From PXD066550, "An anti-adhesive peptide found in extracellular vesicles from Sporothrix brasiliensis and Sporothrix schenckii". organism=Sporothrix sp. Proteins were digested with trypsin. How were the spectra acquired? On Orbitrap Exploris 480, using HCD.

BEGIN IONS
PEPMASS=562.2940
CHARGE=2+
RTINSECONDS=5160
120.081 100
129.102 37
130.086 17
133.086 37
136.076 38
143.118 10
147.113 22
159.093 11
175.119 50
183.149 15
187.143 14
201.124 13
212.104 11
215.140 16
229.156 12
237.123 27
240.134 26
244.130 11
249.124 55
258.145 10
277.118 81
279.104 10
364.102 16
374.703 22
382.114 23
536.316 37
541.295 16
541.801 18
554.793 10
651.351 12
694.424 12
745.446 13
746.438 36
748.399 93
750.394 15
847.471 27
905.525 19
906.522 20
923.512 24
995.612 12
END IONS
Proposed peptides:
- FEVPN(+0.98)FTLR, 0.99
Matched intensity: 48% | Cleavages seen: 5 of 8 | Observed mass: 1122.573 Da
Fragment matches: [(120.08, "imm(F)"), (175.12, "y1+"), (187.14, "int(TL-CO)"), (215.14, "int(TL)"), (249.12, "a2+"), (277.12, "b2+"), (374.70, "y6++"), (536.32, "y4+"), (651.35, "y5+"), (748.40, "y6+"), (847.47, "y7+")]